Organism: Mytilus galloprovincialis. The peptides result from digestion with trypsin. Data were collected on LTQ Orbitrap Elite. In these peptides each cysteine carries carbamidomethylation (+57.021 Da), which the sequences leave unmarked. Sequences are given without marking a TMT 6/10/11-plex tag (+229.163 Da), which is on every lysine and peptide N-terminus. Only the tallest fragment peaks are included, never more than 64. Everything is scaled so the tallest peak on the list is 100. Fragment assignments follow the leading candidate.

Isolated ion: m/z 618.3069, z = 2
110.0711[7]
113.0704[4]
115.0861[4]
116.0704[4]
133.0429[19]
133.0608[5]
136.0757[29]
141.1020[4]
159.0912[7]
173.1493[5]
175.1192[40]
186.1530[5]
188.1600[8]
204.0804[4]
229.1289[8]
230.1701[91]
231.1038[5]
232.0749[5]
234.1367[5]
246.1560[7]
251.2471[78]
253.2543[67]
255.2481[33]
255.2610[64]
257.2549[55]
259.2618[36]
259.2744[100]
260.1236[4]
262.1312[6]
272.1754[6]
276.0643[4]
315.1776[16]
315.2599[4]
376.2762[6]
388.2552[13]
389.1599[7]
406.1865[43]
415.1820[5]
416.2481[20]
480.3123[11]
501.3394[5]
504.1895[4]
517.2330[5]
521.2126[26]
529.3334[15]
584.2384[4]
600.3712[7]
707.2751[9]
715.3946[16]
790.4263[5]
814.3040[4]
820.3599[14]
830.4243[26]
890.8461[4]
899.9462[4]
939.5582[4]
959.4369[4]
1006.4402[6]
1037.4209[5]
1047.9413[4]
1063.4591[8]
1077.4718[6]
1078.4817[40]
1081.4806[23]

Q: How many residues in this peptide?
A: A total of 8 residues.

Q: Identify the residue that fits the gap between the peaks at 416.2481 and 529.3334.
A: The residue mass of leucine or isoleucine (L/I) is 113.0841, which matches the gap of 113.0853.

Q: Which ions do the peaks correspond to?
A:
133.0429 → immonium C(cam)
159.0912 → immonium W
175.1192 → y1
229.1289 → y2-NH3
230.1701 → whole tag
246.1560 → y2
388.2552 → a1
389.1599 → y3-NH3
406.1865 → y3
415.1820 → IADD internal
416.2481 → b1
501.3394 → a2
504.1895 → y4-NH3
521.2126 → y4
529.3334 → b2
600.3712 → b3
707.2751 → y6
715.3946 → b4
820.3599 → y7
830.4243 → b5

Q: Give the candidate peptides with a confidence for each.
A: WIADDCAR, probability 99%

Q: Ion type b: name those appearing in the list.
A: b1, b2, b3, b4 and b5.

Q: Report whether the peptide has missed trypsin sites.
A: No.

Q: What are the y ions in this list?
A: y1, y2, y3, y4, y6 and y7.